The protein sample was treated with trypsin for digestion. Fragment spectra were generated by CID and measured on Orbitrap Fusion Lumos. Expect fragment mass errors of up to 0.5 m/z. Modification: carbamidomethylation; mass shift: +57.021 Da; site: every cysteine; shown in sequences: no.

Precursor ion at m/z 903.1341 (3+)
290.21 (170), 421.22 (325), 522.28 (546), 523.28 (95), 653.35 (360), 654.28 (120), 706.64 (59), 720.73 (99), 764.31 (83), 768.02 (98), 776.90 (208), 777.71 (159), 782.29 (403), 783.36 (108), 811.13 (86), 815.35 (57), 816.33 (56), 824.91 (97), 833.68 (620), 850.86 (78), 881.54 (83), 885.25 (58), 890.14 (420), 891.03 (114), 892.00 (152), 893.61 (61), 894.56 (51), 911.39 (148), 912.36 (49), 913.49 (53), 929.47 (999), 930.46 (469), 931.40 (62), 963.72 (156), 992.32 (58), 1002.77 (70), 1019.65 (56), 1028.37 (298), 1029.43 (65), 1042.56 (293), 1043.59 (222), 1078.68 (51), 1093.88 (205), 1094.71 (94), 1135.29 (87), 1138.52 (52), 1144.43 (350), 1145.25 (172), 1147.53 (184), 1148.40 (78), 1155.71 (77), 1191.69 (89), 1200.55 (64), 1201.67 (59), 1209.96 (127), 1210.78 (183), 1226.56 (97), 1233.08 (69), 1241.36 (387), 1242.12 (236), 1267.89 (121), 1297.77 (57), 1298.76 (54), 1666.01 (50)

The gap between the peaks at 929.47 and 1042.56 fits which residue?
Gap 113.09: leucine or isoleucine (L/I), residue mass 113.08.

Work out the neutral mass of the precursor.
That works out to 2706.380 Da: (m/z − 1.00728) × 3.

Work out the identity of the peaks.
290.21 y2 +DR, 421.22 y3 +M, 522.28 y4 +T, 653.35 y5 +M, 782.29 y6 +E, 929.47 y7 +F, 1042.56 y8 +L, 1155.71 y9 +I, 1226.56 y10 +A, 1147.53 y20²⁺, 1241.36 y22²⁺ +TS, 776.90 b15²⁺, 1666.01 b16 +I, 833.68 b16²⁺, 890.14 b17²⁺ +L, 963.72 b18²⁺ +F, 1028.37 b19²⁺ +E, 1093.88 b20²⁺ +M, 1144.43 b21²⁺ +T, 1209.96 b22²⁺ +M, 764.31 y6-H2O, 911.39 y7-H2O, 768.02 b15-H2O²⁺, 1135.29 b21-H2O²⁺, 523.28 y4 iso1, 654.28 y5 iso1, 783.36 y6 iso1, 930.46 y7 iso1, 1043.59 y8 iso1

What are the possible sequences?
IITSPAFTSEHILAAILFEMTMDR - confident, 99%

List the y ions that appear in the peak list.
y2, y3, y4, y5, y6, y7, y8, y9, y10, y20 and y22.

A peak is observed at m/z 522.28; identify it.
That's y4 at m/z 522.28, in other words the last 4 residues (TMDR), charge 1+.

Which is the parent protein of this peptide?
fructose-bisphosphate aldolase (H641_04513, U1EZ60), residues 58 to 81; number of other genes with the same peptide: 1.

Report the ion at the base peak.
It is y7 at m/z 929.47: the last 7 residues (FEMTMDR), charge 1+.